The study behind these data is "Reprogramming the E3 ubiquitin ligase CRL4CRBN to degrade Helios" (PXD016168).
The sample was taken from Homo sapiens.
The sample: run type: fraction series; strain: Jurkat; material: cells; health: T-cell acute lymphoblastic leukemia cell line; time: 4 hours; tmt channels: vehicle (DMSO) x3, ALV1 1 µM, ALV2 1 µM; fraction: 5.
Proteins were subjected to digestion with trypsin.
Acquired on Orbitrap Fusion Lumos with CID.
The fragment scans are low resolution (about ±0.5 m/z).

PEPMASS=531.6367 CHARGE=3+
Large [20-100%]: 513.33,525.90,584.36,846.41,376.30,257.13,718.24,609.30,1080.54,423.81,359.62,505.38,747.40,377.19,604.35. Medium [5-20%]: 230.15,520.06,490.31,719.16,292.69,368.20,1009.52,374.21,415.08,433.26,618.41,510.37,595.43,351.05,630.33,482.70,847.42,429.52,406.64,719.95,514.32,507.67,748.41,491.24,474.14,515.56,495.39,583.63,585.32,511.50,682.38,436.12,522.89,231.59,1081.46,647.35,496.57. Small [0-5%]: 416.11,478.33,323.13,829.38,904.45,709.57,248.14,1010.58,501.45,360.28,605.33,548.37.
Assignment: (tmt)-FLNNQYAHK(tmt)
Confidence in the match: high
Monoisotopic mass: 1591.8877 Da | Mass error: +0.4 ppm | Explained intensity: 65% | Cleavages seen: 7 of 8 | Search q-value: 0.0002 | From protein: Centrosomal protein of 135 kDa (CEP135, Q66GS9) | Position in protein: 119-127 | Taxon: Homo sapiens | Neutral mass: 1591.888 Da | Order not fixed by the main ion series: F1-L2
Fragment assignments:
y2: 513.33
parent-H2O(3+): 525.90
y3: 584.36
b5: 846.41
y1: 376.30
y2(2+): 257.13
b8(2+) or y8(2+): 609.30
b7: 1080.54
b5(2+): 423.81
b4(2+): 359.62
b6(2+): 505.38
y4: 747.40
b3: 604.35
b2: 490.31
y3(2+) or y5(3+): 292.69
b6: 1009.52
y4(2+): 374.21
b5 isotope: 847.42
y2 isotope: 514.32
y4 isotope: 748.41
y3 isotope: 585.32
b7 isotope: 1081.46
b5-NH3: 829.38
b6 isotope: 1010.58
b3 isotope: 605.33